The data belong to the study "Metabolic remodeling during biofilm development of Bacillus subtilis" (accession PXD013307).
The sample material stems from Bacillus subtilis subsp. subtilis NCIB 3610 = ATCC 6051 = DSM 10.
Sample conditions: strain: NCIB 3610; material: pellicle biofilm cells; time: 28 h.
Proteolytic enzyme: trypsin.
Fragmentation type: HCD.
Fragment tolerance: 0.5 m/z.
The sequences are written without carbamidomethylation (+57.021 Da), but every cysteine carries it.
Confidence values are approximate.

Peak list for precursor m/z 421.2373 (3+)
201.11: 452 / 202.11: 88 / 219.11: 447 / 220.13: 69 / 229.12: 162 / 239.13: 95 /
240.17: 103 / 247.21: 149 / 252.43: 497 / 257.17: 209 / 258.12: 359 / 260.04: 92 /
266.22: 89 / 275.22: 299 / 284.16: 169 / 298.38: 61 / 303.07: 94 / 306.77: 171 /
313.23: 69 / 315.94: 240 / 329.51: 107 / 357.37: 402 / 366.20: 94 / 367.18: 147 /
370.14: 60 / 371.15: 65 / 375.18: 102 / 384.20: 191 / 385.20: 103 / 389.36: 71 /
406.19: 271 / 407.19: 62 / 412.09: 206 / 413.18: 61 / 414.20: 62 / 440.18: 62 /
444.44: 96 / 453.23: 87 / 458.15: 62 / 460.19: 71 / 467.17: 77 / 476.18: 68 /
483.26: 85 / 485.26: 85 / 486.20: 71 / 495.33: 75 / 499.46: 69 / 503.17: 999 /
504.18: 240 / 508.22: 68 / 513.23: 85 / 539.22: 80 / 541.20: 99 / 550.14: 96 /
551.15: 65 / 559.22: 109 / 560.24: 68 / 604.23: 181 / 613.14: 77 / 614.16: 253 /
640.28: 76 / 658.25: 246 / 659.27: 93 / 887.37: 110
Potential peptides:
* FVKPSVTPMQK, very strong
Modified residues: none; Calculated monoisotopic mass: 1260.6900 Da; Error: +0.0 ppm; Intensity explained: 45%; Cleavages seen: 7 of 10; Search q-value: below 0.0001; Species: Bacillus subtilis
Annotation:
201.11: 452 (n/a) / 202.11: 88 (n/a) / 219.11: 447 (a2) / 220.13: 69 (n/a) / 229.12: 162 (n/a) / 239.13: 95 (n/a) /
240.17: 103 (n/a) / 247.21: 149 (b2) / 252.43: 497 (y4^2+) / 257.17: 209 (n/a) / 258.12: 359 (n/a) / 260.04: 92 (n/a) /
266.22: 89 (n/a) / 275.22: 299 (y2) / 284.16: 169 (n/a) / 298.38: 61 (n/a) / 303.07: 94 (y5^2+) / 306.77: 171 (n/a) /
313.23: 69 (n/a) / 315.94: 240 (n/a) / 329.51: 107 (n/a) / 357.37: 402 (n/a) / 366.20: 94 (n/a) / 367.18: 147 (n/a) /
370.14: 60 (n/a) / 371.15: 65 (b7-H2O^2+) / 375.18: 102 (b3) / 384.20: 191 (n/a) / 385.20: 103 (n/a) / 389.36: 71 (n/a) /
406.19: 271 (y3) / 407.19: 62 (y3 iso1) / 412.09: 206 (n/a) / 413.18: 61 (n/a) / 414.20: 62 (n/a) / 440.18: 62 (n/a) /
444.44: 96 (y8^2+) / 453.23: 87 (n/a) / 458.15: 62 (n/a) / 460.19: 71 (n/a) / 467.17: 77 (n/a) / 476.18: 68 (n/a) /
483.26: 85 (n/a) / 485.26: 85 (b9-H2O^2+ or y4-H2O) / 486.20: 71 (n/a) / 495.33: 75 (n/a) / 499.46: 69 (n/a) / 503.17: 999 (y4) /
504.18: 240 (y4 iso1) / 508.22: 68 (y9^2+) / 513.23: 85 (n/a) / 539.22: 80 (n/a) / 541.20: 99 (b5-H2O) / 550.14: 96 (n/a) /
551.15: 65 (n/a) / 559.22: 109 (b5) / 560.24: 68 (n/a) / 604.23: 181 (y5) / 613.14: 77 (n/a) / 614.16: 253 (n/a) /
640.28: 76 (b6-H2O) / 658.25: 246 (b6) / 659.27: 93 (b6 iso1) / 887.37: 110 (y8)